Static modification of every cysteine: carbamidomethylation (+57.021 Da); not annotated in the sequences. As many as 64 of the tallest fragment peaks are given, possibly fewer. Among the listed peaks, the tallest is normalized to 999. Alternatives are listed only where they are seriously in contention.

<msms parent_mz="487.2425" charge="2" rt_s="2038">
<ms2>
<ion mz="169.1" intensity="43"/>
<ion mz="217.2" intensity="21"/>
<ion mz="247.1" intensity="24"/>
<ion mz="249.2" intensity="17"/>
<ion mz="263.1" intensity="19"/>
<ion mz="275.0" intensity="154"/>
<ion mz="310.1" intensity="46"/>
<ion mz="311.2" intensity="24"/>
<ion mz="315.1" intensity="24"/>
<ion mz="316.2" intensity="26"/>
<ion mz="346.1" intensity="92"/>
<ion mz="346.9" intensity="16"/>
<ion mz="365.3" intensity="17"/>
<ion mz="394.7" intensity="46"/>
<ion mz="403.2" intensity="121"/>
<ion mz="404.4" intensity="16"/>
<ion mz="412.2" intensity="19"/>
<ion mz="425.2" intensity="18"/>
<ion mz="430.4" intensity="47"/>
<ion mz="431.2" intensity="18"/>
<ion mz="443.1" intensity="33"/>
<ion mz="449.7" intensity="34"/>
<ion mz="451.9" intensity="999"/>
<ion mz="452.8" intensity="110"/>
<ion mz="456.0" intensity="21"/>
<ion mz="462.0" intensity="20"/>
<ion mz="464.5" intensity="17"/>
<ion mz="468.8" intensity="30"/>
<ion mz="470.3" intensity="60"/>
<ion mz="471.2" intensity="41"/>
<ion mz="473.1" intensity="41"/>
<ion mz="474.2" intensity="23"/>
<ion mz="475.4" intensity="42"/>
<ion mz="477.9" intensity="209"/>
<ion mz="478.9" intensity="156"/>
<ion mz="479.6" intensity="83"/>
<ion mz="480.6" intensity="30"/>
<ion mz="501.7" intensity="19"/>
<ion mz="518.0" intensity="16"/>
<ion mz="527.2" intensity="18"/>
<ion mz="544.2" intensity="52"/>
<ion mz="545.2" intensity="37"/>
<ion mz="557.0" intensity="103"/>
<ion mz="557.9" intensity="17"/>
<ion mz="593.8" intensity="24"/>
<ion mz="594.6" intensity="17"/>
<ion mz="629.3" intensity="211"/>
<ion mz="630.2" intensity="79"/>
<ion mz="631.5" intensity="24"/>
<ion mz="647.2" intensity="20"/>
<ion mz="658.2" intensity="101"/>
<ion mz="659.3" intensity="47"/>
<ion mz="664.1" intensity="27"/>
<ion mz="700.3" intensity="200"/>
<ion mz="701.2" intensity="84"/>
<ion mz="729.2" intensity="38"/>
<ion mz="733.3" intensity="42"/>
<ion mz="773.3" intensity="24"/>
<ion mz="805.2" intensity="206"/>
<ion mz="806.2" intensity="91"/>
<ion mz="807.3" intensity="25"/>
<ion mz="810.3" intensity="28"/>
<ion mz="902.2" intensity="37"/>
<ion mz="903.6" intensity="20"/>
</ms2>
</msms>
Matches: {"APFNAYYK": "confident, 99%"}
Mods: none
Monoisotopic mass: 972.4705 Da
Error: -0.1 ppm
Share of listed intensity explained: 42%
Bond coverage: 6 of 7
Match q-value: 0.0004
Observed mass: 972.470 Da
Fragment matches:
310.1  y2+
473.1  y3+
544.2  y4+
658.2  y5+
805.2  y6+
403.2  y6++
451.9  y7++
169.1  b2+
316.2  b3+
664.1  b6+
647.2  b6-NH3+
810.3  b7-NH3+
659.3  y5+ isotope
806.2  y6+ isotope

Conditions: Protease used: trypsin. The method of fragmentation was CID. MS2 resolution: low (0.5 m/z tolerance).